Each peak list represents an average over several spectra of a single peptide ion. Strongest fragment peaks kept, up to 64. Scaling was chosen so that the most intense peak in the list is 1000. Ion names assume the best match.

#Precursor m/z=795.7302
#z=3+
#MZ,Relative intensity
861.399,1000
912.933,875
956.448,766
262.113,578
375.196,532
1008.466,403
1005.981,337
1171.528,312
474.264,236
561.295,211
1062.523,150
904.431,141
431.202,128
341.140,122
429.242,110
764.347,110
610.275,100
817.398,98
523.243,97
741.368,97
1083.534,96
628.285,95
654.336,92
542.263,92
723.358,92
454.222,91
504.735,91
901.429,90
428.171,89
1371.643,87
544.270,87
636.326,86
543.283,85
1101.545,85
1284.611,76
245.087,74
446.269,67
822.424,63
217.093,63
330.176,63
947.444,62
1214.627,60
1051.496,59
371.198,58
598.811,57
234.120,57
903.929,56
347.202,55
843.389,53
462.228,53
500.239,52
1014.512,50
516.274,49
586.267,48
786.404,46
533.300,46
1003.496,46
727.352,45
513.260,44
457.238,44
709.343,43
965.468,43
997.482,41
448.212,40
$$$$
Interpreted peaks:
y(3) +SHK	371.20
y(4) +E	500.24
y(6) +YT	764.35
y(7) +P	861.40
y(7)^2	431.20
y(8) +F	1008.47
y(8)^2	504.74
y(9) +Y	1171.53
y(9)^2	586.27
y(10) +I	1284.61
y(11) +S	1371.64
y(16)^2	912.93
y(17)^2 +S	956.45
y(18)^2 +V	1005.98
y(19)^2 +I	1062.52
b(2) +FN	262.11
b(3) +I	375.20
b(4) +V	474.26
b(5) +S	561.30
b(8) +PGA	786.40
b(9) +D	901.43
b(10) +L	1014.51
b(11) +S	1101.55
b(12) +I	1214.63
y(7)-H2O	843.39
y(16)-H2O^2	903.93
y(17)-H2O^2	947.44
b(2)-NH3	245.09
b(4)-NH3	457.24
b(5)-H2O	543.28
b(5)-NH3	544.27
b(10)-NH3	997.48
b(11)-H2O	1083.53
a(2)	234.12
a(3)	347.20
a(4)	446.27
a(5)	533.30
int(PGAD)	341.14
int(PGADL)	454.22
Sequence: FNIVSPGADLSIYFPYTESHK
Posterior probability: 99%
Other contenders: n/a
Modifications: none | Explained intensity: 80% | Cleavages seen: 14 of 20 | Protein's organism: Zea mays | Residues whose order the peaks leave open: F1-N2, P6-A8, Y16-T17, S19-K21

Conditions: The sample originates from Zea mays. Fragment ions were generated by CID.